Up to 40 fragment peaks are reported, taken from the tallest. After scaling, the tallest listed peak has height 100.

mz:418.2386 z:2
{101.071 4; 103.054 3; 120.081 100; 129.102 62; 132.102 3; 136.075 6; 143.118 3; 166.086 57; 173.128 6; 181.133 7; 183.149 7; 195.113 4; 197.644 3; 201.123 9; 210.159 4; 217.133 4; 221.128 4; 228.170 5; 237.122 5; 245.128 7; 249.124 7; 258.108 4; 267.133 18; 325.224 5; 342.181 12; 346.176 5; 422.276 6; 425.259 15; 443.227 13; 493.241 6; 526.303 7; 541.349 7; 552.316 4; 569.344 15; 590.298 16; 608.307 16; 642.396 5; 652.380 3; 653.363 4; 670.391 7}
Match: KVPPFTF
Match probability: 99%
Modifications: none
Molecular formula: C43H62N8O9
Mass error: -1.6 ppm
Order not shown by the fragments: K1-V2
Ion assignments:
y1	166.086
y2	267.133
y5	608.307
b2	228.170
b3	325.224
b4	422.276
b5	569.344
b6	670.391
y2-H2O	249.124
y4-H2O	493.241
y5-H2O	590.298
b2-H2O	210.159
b5-NH3	552.316
b6-H2O	652.380
b6-NH3	653.363
a5	541.349
a6	642.396
internal-PP	195.113
internal-PF-CO	217.133
internal-PF	245.128
internal-PPF	342.181
internal-PFT	346.176
internal-PPFT	443.227
F immonium	120.081

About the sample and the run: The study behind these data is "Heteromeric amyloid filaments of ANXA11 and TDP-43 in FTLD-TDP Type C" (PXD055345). The material is from Homo sapiens. Conditions of this sample: material: prefrontal cortex, sarkosyl-insoluble filament extract; clinical group: FTLD-TDP type C; extract: sarkosyl-insoluble, chymotrypsin digest; fraction: 2. Peptides were produced with chymotrypsin as the protease. Note that the data were acquired on Q Exactive Plus with HCD fragmentation.